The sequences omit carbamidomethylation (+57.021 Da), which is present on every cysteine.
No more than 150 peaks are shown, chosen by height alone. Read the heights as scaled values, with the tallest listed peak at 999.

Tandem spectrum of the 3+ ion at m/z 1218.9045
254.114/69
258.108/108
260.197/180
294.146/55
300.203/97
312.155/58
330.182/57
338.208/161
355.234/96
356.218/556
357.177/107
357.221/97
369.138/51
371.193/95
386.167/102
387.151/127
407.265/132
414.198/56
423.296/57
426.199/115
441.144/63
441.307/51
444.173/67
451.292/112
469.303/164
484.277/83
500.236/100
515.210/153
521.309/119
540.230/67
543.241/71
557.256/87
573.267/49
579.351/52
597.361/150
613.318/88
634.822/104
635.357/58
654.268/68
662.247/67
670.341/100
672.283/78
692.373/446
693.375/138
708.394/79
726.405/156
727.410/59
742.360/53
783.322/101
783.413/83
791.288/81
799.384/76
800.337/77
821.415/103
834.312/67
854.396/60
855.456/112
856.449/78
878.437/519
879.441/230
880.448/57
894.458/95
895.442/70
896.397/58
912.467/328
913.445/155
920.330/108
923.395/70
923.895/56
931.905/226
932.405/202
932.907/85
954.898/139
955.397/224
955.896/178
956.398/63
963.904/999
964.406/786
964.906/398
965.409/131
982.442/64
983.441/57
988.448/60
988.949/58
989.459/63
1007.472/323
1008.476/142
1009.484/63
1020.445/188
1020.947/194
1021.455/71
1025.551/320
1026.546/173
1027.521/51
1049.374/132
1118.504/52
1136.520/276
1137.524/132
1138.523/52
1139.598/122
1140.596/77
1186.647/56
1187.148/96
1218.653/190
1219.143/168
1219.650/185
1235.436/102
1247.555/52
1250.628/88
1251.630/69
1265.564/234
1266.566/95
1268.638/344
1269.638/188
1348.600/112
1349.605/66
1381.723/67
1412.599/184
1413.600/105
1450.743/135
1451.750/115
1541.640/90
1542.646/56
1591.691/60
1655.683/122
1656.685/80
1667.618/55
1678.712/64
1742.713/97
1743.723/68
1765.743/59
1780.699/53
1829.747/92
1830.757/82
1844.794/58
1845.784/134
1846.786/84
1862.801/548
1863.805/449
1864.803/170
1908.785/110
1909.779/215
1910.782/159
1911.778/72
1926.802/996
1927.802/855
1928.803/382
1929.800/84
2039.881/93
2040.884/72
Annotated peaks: 258.11 -> int(QE); 260.20 -> y2; 338.21 -> b3-H2O; 355.23 -> int(IIQ); 356.22 -> b3; 357.18 -> int(INE); 357.22 -> b3 M+1; 369.14 -> int(QEE-H2O); 371.19 -> int(IQE); 386.17 -> int(PSSN); 387.15 -> int(QEE); 407.27 -> y3; 414.20 -> int(EGIN); 441.31 -> a4; 444.17 -> int(QEEG); 451.29 -> b4-H2O; 469.30 -> b4; 484.28 -> int(IIQE); 500.24 -> int(IQEE); 515.21 -> int(PSSNE); 521.31 -> y4; 579.35 -> b5-H2O; 597.36 -> b5; 635.36 -> y5; 662.25 -> int(PSSNEM(ox)); 692.37 -> y6; 693.38 -> y6 M+1; 708.39 -> b6-H2O; 726.41 -> b6; 727.41 -> b6 M+1; 821.42 -> y7; 878.44 -> y8; 879.44 -> y8 M+1; 880.45 -> y8 M+2; 894.46 -> b8-H2O; 895.44 -> b8-NH3; 912.47 -> b8; 931.91 -> y17-CH4SO++; 932.41 -> y17-CH4SO++ M+1; 932.91 -> y17-CH4SO++ M+2; 954.90 -> y17-H2O++; 955.40 -> y17-NH3++; 955.90 -> y17-NH3++ M+1; 956.40 -> y17-NH3++ M+2; 963.90 -> y17++; 964.41 -> y17++ M+1; 964.91 -> y17++ M+2; 965.41 -> y17++ M+3; 988.45 -> y18-CH4SO++; 988.95 -> y18-CH4SO++ M+1; 989.46 -> y18-CH4SO++ M+2; 1007.47 -> y9; 1008.48 -> y9 M+1; 1009.48 -> y9 M+2; 1020.45 -> y18++; 1020.95 -> y18++ M+1; 1021.46 -> y18++ M+2; 1025.55 -> b9; 1026.55 -> b9 M+1; 1118.50 -> y10-H2O; 1136.52 -> y10; 1137.52 -> y10 M+1; 1138.52 -> y10 M+2; 1139.60 -> b10; 1140.60 -> b10 M+1; 1247.56 -> y11-H2O; 1250.63 -> b11-H2O; 1251.63 -> b11-H2O M+1; 1265.56 -> y11; 1266.57 -> y11 M+1; 1268.64 -> b11; 1269.64 -> b11 M+1; 1348.60 -> y12-CH4SO; 1349.61 -> y12-CH4SO M+1; 1381.72 -> b12; 1412.60 -> y12; 1413.60 -> y12 M+1; 1450.74 -> b13-H2O; 1451.75 -> b13-H2O M+1; 1541.64 -> y13; 1542.65 -> y13 M+1; 1591.69 -> y14-CH4SO; 1655.68 -> y14; 1656.69 -> y14 M+1; 1678.71 -> y15-CH4SO; 1742.71 -> y15; 1743.72 -> y15 M+1; 1765.74 -> y16-CH4SO; 1829.75 -> y16; 1830.76 -> y16 M+1; 1862.80 -> y17-CH4SO; 1863.81 -> y17-CH4SO M+1; 1864.80 -> y17-CH4SO M+2; 1908.79 -> y17-H2O; 1909.78 -> y17-NH3; 1910.78 -> y17-NH3 M+1; 1911.78 -> y17-NH3 M+2; 1926.80 -> y17; 1927.80 -> y17 M+1; 1928.80 -> y17 M+2; 1929.80 -> y17 M+3; 2039.88 -> y18; 2040.88 -> y18 M+1
Top hit: EIIIQEEGINELSFLPSSNEM(ox)EEEGEGNNFIK - almost certain
Modifications: oxidation on M21
Elemental formula: C157H244N38O60S
Calculated mass: 3653.6931 Da
Intensity explained: 82%
Bond coverage: 26 of 31
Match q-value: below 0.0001

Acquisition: The sample originates from Entamoeba histolytica HM-1:IMSS. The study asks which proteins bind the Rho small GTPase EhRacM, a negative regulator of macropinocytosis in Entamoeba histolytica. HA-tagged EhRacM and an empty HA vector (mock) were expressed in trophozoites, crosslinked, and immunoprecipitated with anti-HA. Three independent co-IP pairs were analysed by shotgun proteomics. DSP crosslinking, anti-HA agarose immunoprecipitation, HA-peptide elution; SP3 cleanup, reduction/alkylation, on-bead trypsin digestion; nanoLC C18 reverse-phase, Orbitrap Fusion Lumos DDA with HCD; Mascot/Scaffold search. Experimental condition: strain: HM-1:IMSS; material: trophozoites; genotype: empty vector (pEhEx-HA mock); treatment: DSP crosslinking; medium: BIS medium; extract: anti-HA co-immunoprecipitation eluate. The sample was digested using trypsin. The instrument was Orbitrap Fusion Lumos.